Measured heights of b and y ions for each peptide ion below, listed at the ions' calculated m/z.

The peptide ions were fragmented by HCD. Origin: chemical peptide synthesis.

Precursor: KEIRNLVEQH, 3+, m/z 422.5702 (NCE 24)
754.457/0.01 "b6"
739.373/0.01 "y6"
625.330/0.02 "y5"
569.304/1.00 "y9++"
555.817/0.24 "b9++"
512.246/0.09 "y4"
504.783/0.44 "y8++"
491.788/0.20 "b8++"
448.241/0.03 "y7++"
427.266/0.11 "b7++"
413.178/0.10 "y3"
377.732/0.06 "b6++"
321.190/0.02 "b5++"
284.135/0.06 "y2"
264.169/0.02 "b4++"
156.077/0.49 "y1"

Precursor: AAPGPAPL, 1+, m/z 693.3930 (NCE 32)
622.356/0.02 "y7"
551.319/1.00 "y6"
465.246/0.10 "b6"
454.266/0.07 "y5"
397.245/0.14 "y4"
394.208/0.09 "b5"
300.192/0.03 "y3"
297.156/0.03 "b4"
240.134/0.02 "b3"
229.155/0.55 "y2"

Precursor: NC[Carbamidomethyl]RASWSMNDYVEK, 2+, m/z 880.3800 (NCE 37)
1385.536/0.05 "b11"
1222.473/1.00 "b10"
1107.446/0.05 "b9"
993.403/0.13 "b8"
862.362/0.23 "b7"
775.330/0.22 "b6"
611.740/0.15 "b10++"
589.251/0.08 "b5"
538.287/0.06 "y4"
502.219/0.06 "b4"
431.182/0.08 "b3"
375.224/0.15 "y3"
276.155/0.29 "y2"
147.113/0.28 "y1"

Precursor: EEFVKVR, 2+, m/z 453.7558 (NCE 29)
777.462/0.08 "y6"
732.393/0.02 "b6"
648.419/0.83 "y5"
501.351/0.63 "y4"
406.161/0.08 "b3"
402.282/1.00 "y3"
389.235/0.12 "y6++"
324.713/0.50 "y5++"
274.187/0.32 "y2"
259.092/0.29 "b2"
251.179/0.06 "y4++"
175.119/0.25 "y1"

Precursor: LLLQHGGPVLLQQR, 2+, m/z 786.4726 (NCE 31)
1345.770/0.05 "y12"
1232.686/0.12 "y11"
1141.709/0.04 "b11"
1104.627/0.53 "y10"
1028.625/0.04 "b10"
967.568/1.00 "y9"
915.541/0.05 "b9"
910.547/0.29 "y8"
853.525/0.19 "y7"
756.473/0.02 "y6"
729.931/0.07 "y13++"
719.420/0.06 "b7"
673.389/0.17 "y12++"
662.398/0.06 "b6"
657.404/0.13 "y5"
616.847/0.06 "y11++"
605.377/0.12 "b5"
552.817/0.55 "y10++"
544.320/0.15 "y4"
468.318/0.04 "b4"
431.236/0.12 "y3"
340.259/0.10 "b3"
303.178/0.05 "y2"
227.175/0.43 "b2"
175.119/0.17 "y1"

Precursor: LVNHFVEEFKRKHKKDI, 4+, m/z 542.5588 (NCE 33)
968.484/0.07 "b8"
852.483/0.53 "y13++"
778.949/0.31 "y12++"
729.415/0.47 "y11++"
685.381/1.00 "y16+++"
679.378/0.10 "b16+++"
664.893/0.32 "y10++"
652.359/0.85 "y15+++"
614.344/0.56 "y14+++"
611.330/0.13 "b5"
600.372/0.15 "y9++"
503.319/0.07 "y4"
464.262/0.09 "b4"
443.598/0.08 "y10+++"
415.221/0.11 "b10+++"
375.224/0.17 "y3"
213.160/0.23 "b2"
132.102/0.36 "y1"

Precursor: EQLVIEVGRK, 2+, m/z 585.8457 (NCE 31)
913.583/0.47 "y8"
800.499/0.58 "y7"
701.430/1.00 "y6"
588.346/0.52 "y5"
521.324/0.03 "y9++"
470.261/0.07 "b4"
459.304/0.22 "y4"
457.295/0.08 "y8++"
400.753/0.06 "y7++"
371.193/0.30 "b3"
360.235/0.13 "y3"
351.219/0.06 "y6++"
258.108/0.43 "b2"
147.113/0.04 "y1"

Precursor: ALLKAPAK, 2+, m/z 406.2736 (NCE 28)
665.434/0.18 "b7"
627.419/1.00 "y6"
594.397/0.03 "b6"
514.335/0.45 "y5"
497.345/0.14 "b5"
426.307/0.04 "b4"
386.240/0.42 "y4"
315.203/0.33 "y3"
314.213/0.40 "y6++"
298.213/0.06 "b3"
297.702/0.02 "b6++"
257.671/0.03 "y5++"
218.150/0.05 "y2"
185.128/0.47 "b2"
147.113/0.41 "y1"

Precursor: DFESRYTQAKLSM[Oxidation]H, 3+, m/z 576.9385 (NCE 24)
1098.485/0.17 "b9"
1027.448/0.07 "b8"
899.389/0.07 "b7"
787.369/0.46 "b13++"
733.856/1.00 "y12++"
713.852/0.06 "b12++"
702.360/0.24 "y6"
670.336/0.20 "b11++"
669.335/0.41 "y11++"
635.278/0.06 "b5"
631.323/0.19 "y5"
625.819/0.06 "y10++"
613.794/0.07 "b10++"
549.746/0.07 "b9++"
547.769/0.04 "y9++"
514.228/0.13 "b8++"
503.228/0.43 "y4"
450.198/0.06 "b7++"
415.713/0.07 "y7++"
392.145/0.09 "b3"
390.144/0.15 "y3"
351.684/0.11 "y6++"
316.165/0.15 "y5++"
303.112/0.06 "y2"
263.103/0.39 "b2"
156.077/0.89 "y1"

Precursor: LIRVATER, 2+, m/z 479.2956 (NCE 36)
783.472/0.25 "b7"
654.430/0.05 "b6"
575.315/0.44 "y5"
553.382/0.05 "b5"
476.246/0.19 "y4"
405.209/0.03 "y3"
383.277/0.14 "b3"
366.212/0.04 "y6++"
227.175/0.16 "b2"
175.119/1.00 "y1"

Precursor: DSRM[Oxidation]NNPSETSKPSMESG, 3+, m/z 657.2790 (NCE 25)
1236.541/0.06 "y12"
1235.496/0.06 "b11"
1148.464/0.05 "b10"
1139.489/0.05 "y11"
1052.456/0.27 "y10"
1047.416/0.14 "b9"
923.414/0.42 "y9"
918.373/0.07 "b8"
904.383/1.00 "b16++"
839.862/0.21 "b15++"
831.341/0.10 "b7"
822.366/0.26 "y8"
774.341/0.05 "b14++"
734.289/0.70 "b6"
682.299/0.05 "b12++"
675.796/0.02 "y13++"
620.246/0.12 "b5"
618.774/0.37 "y12++"
618.251/0.02 "b11++"
607.239/0.23 "y6"
574.735/0.16 "b10++"
524.212/0.22 "b9++"
506.203/0.02 "b4"
462.211/0.04 "y9++"
459.690/0.36 "b8++"
423.154/0.02 "y4"
416.174/0.16 "b7++"
367.648/0.30 "b6++"
292.114/0.06 "y3"
163.071/0.82 "y2"